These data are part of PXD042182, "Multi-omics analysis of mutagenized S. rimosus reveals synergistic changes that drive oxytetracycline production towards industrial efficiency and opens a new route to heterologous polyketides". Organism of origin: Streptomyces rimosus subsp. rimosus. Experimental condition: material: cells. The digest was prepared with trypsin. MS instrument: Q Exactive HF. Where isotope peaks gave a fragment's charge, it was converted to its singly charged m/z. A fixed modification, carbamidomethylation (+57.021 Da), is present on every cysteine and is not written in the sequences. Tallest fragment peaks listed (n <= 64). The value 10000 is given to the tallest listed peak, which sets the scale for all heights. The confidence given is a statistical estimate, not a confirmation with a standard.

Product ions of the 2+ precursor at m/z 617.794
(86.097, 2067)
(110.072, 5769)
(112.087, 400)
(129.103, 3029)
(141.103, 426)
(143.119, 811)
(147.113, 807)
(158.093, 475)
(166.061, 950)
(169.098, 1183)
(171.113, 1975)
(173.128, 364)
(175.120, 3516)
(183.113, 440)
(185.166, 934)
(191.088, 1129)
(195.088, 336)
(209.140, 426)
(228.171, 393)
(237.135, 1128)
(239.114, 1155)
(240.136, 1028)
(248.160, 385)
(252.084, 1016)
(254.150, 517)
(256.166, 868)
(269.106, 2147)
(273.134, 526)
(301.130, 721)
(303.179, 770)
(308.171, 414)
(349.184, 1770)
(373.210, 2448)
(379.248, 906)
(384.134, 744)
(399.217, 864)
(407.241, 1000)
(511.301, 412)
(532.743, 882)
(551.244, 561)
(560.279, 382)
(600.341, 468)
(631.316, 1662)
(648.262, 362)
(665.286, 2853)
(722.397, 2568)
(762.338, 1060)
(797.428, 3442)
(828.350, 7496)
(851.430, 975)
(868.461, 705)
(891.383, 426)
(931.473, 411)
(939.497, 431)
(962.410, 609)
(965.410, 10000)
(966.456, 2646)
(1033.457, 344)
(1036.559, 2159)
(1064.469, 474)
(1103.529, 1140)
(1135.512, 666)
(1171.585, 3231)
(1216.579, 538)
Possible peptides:
1) VAVHYNSDSSR - almost certain
Chemical formula: C51H79N17O19; Calculated mass: 1233.5738 Da; Explained intensity: 48%; Bond coverage: 8 of 10; Organism: Streptomyces rimosus; Neutral mass: 1233.573 Da; Order taken from the database: S7-D8
What each peak is:
imm H: 110.072
imm R-NH3: 112.087
a2: 143.119
y1-NH3: 158.093
b2: 171.113
y1: 175.120
internal VH-CO: 209.140
internal VH: 237.135
internal HY-CO: 273.134
internal HY: 301.130
internal AVH: 308.171
y3: 349.184
a4: 379.248
b4: 407.241
y9++: 532.743
y5: 551.244
y6-NH3: 648.262
y6: 665.286
y7: 828.350
y8: 965.410
y9: 1064.469
y10: 1135.512